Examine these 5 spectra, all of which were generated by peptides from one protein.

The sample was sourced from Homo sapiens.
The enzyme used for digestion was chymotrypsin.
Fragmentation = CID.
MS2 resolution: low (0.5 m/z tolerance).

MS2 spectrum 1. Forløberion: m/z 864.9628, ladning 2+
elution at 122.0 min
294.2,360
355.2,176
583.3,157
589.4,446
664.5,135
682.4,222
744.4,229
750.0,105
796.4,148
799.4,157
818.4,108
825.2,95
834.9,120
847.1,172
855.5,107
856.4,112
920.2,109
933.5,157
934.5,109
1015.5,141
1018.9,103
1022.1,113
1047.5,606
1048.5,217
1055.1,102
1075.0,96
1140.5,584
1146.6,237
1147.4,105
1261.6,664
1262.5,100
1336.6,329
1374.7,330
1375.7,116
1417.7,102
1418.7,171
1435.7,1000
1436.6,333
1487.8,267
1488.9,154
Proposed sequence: IQLLDVNDNDPVVKF
Estimated probability: 99%
Fragment matches: y2 at 294.2, y5 at 589.4, y7 at 818.4, y8 at 933.5, y9 at 1047.5, y10 at 1146.6, y11 at 1261.6, y12 at 1374.7, y13 at 1487.8, y13++ at 744.4, b3 at 355.2, b5 at 583.3, b6 at 682.4, b7 at 796.4, b10 at 1140.5, b12 at 1336.6, b13 at 1435.7, y14-H2O++ at 799.4, b6-H2O at 664.5, b13-H2O at 1417.7, b13-NH3 at 1418.7, y8 13C at 934.5, y9 13C at 1048.5, y10 13C at 1147.4, y11 13C at 1262.5, y12 13C at 1375.7, b13 13C at 1436.6, y13 13C at 1488.9

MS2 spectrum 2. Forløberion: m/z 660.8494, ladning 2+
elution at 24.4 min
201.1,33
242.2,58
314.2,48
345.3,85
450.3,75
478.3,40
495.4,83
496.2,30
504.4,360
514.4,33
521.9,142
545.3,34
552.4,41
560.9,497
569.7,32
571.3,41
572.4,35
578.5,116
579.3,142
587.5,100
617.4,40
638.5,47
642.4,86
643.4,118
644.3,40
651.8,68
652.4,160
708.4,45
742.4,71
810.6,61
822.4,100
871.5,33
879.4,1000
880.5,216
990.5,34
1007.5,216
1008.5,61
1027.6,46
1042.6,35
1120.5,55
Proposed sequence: SIIKGNEERQF
Estimated probability: 99%
Fragment matches: y3 at 450.3, y4 at 579.3, y5 at 708.4, y6 at 822.4, y7 at 879.4, y8 at 1007.5, y8++ at 504.4, y9 at 1120.5, y9++ at 560.9, y10++ at 617.4, b2 at 201.1, b3 at 314.2, b7 at 742.4, b8 at 871.5, b9 at 1027.6, b10++ at 578.5, y8-NH3 at 990.5, y8-H2O++ at 495.4, y7 13C at 880.5, y8 13C at 1008.5

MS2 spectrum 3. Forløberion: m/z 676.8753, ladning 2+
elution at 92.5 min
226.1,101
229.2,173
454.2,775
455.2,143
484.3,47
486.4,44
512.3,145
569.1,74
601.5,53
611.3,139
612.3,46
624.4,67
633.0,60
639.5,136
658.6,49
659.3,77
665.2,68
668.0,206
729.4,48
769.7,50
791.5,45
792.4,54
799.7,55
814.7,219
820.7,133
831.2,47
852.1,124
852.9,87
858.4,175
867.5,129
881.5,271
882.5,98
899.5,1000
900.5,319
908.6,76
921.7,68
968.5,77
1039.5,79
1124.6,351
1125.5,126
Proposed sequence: TVIATDQGIPQPL
Estimated probability: 99%
Fragment matches: y2 at 229.2, y4 at 454.2, y6 at 624.4, y8 at 867.5, y9 at 968.5, y10 at 1039.5, b5 at 486.4, b6 at 601.5, b7 at 729.4, b9 at 899.5, b11 at 1124.6, b9-H2O at 881.5, prec-H2O++ at 668.0, y4 13C at 455.2, b9-H2O 13C at 882.5, b9 13C at 900.5, b11 13C at 1125.5

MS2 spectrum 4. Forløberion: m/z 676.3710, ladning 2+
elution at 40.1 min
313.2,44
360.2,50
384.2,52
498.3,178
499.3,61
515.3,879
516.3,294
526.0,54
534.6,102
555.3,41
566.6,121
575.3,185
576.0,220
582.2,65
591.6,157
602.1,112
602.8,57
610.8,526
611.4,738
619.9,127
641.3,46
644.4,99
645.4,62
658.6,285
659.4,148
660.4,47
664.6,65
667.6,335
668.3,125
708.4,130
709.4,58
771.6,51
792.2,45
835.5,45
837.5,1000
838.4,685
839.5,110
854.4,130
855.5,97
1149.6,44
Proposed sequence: AVNGRPLEPSQAL
Estimated probability: 99%
Fragment matches: y5 at 515.3, y6 at 644.4, y8 at 854.4, y10++ at 534.6, y11++ at 591.6, y12++ at 641.3, b5 at 498.3, b7 at 708.4, b8 at 837.5, b11 at 1149.6, b11++ at 575.3, b12++ at 610.8, y3-H2O at 313.2, prec-H2O++ at 667.6, prec-NH3++ at 668.3, b5 13C at 499.3, y5 13C at 516.3, b7 13C at 709.4, b8 13C at 838.4

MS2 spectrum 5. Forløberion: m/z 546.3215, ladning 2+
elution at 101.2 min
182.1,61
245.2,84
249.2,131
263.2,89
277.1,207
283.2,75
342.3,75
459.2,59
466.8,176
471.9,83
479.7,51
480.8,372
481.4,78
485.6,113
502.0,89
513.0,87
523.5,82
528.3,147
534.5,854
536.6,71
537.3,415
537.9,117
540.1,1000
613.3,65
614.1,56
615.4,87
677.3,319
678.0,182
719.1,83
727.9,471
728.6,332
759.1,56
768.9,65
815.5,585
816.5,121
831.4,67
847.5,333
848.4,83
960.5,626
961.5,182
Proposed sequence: FESIKEILL
Estimated probability: 99%
Fragment matches: y2 at 245.2, y5 at 615.4, y6 at 728.6, y7 at 815.5, b2 at 277.1, b7 at 847.5, b8 at 960.5, b8++ at 480.8, b4-H2O at 459.2, a2 at 249.2, prec-H2O++ at 537.3, y7 13C at 816.5, b7 13C at 848.4, b8 13C at 961.5

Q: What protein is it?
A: Protocadherin Fat 4 (FAT4, Q6V0I7).